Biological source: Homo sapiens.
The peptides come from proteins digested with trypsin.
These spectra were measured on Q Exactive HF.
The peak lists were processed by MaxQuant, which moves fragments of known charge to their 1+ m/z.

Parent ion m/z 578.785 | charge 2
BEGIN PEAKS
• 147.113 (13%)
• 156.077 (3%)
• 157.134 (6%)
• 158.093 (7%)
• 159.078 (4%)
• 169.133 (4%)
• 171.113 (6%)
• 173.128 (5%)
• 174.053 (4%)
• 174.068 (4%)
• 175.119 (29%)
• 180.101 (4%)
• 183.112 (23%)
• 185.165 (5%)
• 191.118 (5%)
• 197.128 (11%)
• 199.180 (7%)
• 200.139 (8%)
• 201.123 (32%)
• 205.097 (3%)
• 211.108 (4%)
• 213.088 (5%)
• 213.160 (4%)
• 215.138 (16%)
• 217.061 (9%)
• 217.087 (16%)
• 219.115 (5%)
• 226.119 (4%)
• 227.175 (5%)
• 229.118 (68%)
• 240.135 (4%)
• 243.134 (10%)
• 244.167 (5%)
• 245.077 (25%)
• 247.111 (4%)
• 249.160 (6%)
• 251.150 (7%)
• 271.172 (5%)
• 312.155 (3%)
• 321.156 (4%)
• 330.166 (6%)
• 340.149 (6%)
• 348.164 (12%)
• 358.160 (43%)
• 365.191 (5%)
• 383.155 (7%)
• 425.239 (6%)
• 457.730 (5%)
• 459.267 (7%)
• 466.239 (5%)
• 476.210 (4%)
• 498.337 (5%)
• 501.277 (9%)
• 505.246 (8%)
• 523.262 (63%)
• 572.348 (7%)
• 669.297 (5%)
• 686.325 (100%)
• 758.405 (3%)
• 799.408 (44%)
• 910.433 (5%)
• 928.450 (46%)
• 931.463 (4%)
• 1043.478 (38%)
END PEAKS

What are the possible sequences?
* LDELYGTW(kyn)R | 0.90

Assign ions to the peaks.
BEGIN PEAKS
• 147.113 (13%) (none)
• 156.077 (3%) (none)
• 157.134 (6%) (none)
• 158.093 (7%) (y1-NH3)
• 159.078 (4%) (int GT)
• 169.133 (4%) (none)
• 171.113 (6%) (none)
• 173.128 (5%) (none)
• 174.053 (4%) (none)
• 174.068 (4%) (none)
• 175.119 (29%) (y1)
• 180.101 (4%) (none)
• 183.112 (23%) (none)
• 185.165 (5%) (none)
• 191.118 (5%) (none)
• 197.128 (11%) (none)
• 199.180 (7%) (none)
• 200.139 (8%) (none)
• 201.123 (32%) (a2)
• 205.097 (3%) (none)
• 211.108 (4%) (b2-H2O)
• 213.088 (5%) (none)
• 213.160 (4%) (none)
• 215.138 (16%) (int EL-CO)
• 217.061 (9%) (none)
• 217.087 (16%) (none)
• 219.115 (5%) (none)
• 226.119 (4%) (none)
• 227.175 (5%) (none)
• 229.118 (68%) (b2)
• 240.135 (4%) (none)
• 243.134 (10%) (int EL)
• 244.167 (5%) (none)
• 245.077 (25%) (int DE)
• 247.111 (4%) (none)
• 249.160 (6%) (none)
• 251.150 (7%) (none)
• 271.172 (5%) (none)
• 312.155 (3%) (none)
• 321.156 (4%) (none)
• 330.166 (6%) (a3)
• 340.149 (6%) (b3-H2O)
• 348.164 (12%) (y2-NH3)
• 358.160 (43%) (b3)
• 365.191 (5%) (y2)
• 383.155 (7%) (none)
• 425.239 (6%) (none)
• 457.730 (5%) (none)
• 459.267 (7%) (none)
• 466.239 (5%) (y3)
• 476.210 (4%) (none)
• 498.337 (5%) (none)
• 501.277 (9%) (none)
• 505.246 (8%) (y4-H2O)
• 523.262 (63%) (y4)
• 572.348 (7%) (none)
• 669.297 (5%) (y5-NH3)
• 686.325 (100%) (y5)
• 758.405 (3%) (none)
• 799.408 (44%) (y6)
• 910.433 (5%) (y7-H2O)
• 928.450 (46%) (y7)
• 931.463 (4%) (none)
• 1043.478 (38%) (y8)
END PEAKS

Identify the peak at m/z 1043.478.
m/z 1043.478 is assigned as y8, that is, the last 8 residues (DELYGTWR), charge 1+.

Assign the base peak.
Assignment for m/z 686.325: y5, i.e. the last 5 residues (YGTWR), charge 1+.

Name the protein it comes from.
Large ribosomal subunit protein uL4 (RPL4, P36578), residues 260 to 268.